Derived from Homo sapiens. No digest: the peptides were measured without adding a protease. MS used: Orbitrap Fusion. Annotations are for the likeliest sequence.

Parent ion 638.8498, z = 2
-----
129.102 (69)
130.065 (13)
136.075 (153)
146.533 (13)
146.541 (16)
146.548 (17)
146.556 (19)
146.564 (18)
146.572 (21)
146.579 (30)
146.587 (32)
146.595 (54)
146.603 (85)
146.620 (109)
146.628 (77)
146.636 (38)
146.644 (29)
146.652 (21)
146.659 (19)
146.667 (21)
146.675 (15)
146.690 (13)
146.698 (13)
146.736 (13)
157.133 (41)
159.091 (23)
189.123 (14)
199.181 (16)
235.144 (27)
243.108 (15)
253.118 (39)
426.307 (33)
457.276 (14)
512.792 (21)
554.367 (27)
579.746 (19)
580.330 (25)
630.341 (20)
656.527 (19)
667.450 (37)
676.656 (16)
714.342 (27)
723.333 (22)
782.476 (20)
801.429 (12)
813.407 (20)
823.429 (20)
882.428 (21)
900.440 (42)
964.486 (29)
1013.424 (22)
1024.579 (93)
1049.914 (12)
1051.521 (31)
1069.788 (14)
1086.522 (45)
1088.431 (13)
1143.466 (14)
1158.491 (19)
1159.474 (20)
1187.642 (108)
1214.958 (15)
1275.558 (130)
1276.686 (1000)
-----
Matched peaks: 253.118 y2 +YA | 723.333 y6 | 426.307 b4 | 554.367 b5 +Q | 667.450 b6 +L | 782.476 b7 +D | 1024.579 b9 +NQ | 512.792 b9^2 | 1187.642 b10 +Y | 157.133 a2 | 630.341 prec-NH3^2 | 1276.686 prec | 136.075 imm. Y
Match: ALKLQLDNQYA (99%)
Bonds covered: 6 of 10
Source protein: Protein CDV3 homolog (CDV3, Q9UKY7)
Observed mass: 1275.685 Da
Order not shown by the fragments: A1-L4, N8-Q9